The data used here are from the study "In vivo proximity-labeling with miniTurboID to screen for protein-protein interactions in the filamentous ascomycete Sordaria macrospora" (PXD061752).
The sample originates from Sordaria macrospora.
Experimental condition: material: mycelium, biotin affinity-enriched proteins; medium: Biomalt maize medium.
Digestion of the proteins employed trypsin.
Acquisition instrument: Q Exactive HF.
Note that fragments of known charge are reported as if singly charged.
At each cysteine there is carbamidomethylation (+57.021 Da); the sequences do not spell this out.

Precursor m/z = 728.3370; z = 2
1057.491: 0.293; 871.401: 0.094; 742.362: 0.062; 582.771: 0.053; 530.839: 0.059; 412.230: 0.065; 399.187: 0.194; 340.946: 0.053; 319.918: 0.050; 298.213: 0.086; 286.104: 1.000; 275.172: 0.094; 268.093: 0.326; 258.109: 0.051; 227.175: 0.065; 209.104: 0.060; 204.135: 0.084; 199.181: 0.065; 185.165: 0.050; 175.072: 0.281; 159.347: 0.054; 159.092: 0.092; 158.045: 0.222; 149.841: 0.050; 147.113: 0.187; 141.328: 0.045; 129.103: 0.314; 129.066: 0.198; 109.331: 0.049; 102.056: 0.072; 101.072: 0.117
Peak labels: Imm-Q 101.072, Imm-E 102.056, int. AG 129.066, y1-H2O 129.103, y1 147.113, b1 158.045, Imm-W 159.092, y2 204.135, int. AH 209.104, a2 258.109, b2-H2O 268.093, y3 275.172, b2 286.104, b3 399.187, y4 412.230, y7 742.362, y8 871.401, y9 1057.491
Peptide call: (+27.99)-EQIWEMQAHAGK [0.90]
Modifications: formylation on the N-terminus
Share of listed intensity explained: 79%
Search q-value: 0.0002
From protein: Uncharacterized protein (SMACR_05559, A0A8S8ZTV1)
Protein positions: 159-170
Species: Sordaria macrospora
Neutral mass: 1454.659 Da